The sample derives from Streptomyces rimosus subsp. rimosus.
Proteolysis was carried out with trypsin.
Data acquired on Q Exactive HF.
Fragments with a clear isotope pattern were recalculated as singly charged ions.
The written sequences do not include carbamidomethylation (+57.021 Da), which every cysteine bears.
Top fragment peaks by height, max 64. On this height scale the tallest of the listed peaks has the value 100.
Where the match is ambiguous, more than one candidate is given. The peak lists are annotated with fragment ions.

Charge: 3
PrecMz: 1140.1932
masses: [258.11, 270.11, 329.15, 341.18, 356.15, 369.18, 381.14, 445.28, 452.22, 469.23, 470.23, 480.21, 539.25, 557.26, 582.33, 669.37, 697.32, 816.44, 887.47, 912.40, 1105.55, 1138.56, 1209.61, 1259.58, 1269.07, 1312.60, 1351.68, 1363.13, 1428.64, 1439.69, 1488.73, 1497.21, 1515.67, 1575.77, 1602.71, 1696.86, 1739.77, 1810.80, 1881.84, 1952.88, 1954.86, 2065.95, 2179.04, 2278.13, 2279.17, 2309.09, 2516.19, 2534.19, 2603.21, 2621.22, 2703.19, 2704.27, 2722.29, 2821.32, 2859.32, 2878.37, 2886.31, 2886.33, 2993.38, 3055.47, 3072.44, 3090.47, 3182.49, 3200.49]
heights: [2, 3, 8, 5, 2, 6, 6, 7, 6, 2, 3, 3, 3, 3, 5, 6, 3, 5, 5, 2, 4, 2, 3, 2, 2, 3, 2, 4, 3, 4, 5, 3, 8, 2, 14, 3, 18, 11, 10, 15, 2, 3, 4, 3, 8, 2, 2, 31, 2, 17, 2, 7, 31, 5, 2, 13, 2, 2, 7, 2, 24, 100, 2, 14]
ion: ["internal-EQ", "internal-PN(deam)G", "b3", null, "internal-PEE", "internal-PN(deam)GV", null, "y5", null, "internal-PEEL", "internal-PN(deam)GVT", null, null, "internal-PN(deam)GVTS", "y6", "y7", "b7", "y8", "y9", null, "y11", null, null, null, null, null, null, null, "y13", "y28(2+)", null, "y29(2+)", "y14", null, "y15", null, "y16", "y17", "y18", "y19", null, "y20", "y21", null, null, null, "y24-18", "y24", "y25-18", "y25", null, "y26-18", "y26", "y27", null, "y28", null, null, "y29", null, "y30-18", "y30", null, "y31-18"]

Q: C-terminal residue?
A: K, that is, lysine.

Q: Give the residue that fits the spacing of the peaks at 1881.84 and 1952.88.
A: The spacing of 71.04 matches alanine (A), whose residue mass is 71.04.

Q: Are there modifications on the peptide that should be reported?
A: Yes. Modification list: deamidation on N5.

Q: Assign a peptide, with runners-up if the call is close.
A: AEQPN(deam)GVTSPEELIAAAHSSCYSMAFSHGLAGK
Conf.: 98%

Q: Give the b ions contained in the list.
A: b3 and b7.

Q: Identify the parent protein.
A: Peroxiredoxin OsmC (osmC, A0ABY3Z6D7), residues 40 to 72.

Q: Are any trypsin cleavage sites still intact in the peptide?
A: None present.